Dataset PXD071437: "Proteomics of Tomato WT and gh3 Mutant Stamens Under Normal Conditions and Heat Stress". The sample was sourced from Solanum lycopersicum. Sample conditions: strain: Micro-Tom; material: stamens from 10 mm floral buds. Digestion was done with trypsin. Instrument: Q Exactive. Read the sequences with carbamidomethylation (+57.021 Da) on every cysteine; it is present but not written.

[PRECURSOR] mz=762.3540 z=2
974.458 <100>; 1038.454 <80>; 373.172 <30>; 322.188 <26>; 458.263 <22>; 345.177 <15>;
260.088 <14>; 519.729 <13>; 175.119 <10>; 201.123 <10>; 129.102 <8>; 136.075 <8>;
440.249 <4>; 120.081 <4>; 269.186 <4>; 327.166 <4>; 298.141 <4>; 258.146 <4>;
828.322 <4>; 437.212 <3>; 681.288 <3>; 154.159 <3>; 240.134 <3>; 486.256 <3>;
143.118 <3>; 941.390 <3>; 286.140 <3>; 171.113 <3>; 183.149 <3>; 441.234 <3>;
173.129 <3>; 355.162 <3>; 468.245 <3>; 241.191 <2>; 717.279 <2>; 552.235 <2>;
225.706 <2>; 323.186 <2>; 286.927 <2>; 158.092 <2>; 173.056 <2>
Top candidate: LSDGIPLM[+15.9949]EDDFR
Probability correct: 0.99
Mods: oxidation on M8 | Error: -2.6 ppm | Explained intensity: 87% | From protein: UDP-glucuronate decarboxylase (LOC101263507, A0A3Q7FZG5) | Position in protein: 322-334 | Species: Solanum lycopersicum | Precursor neutral mass: 1522.693 Da
Explained peaks: 120.081 -> imm. F; 143.118 -> internal GI-CO; 158.092 -> y1-NH3; 171.113 -> internal GI; 173.056 -> internal DG; 173.129 -> a2; 175.119 -> y1; 201.123 -> b2; 260.088 -> internal SDG; 286.140 -> internal DGI; 298.141 -> b3-H2O; 322.188 -> y2; 345.177 -> a4; 355.162 -> b4-H2O; 373.172 -> b4; 437.212 -> y3; 458.263 -> a5; 468.245 -> b5-H2O; 486.256 -> b5; 519.729 -> y8(2+); 552.235 -> y4; 681.288 -> y5; 717.279 -> internal PLM[+15.9949]EDD; 828.322 -> y6; 941.390 -> y7; 974.458 -> y8-CH4SO; 1038.454 -> y8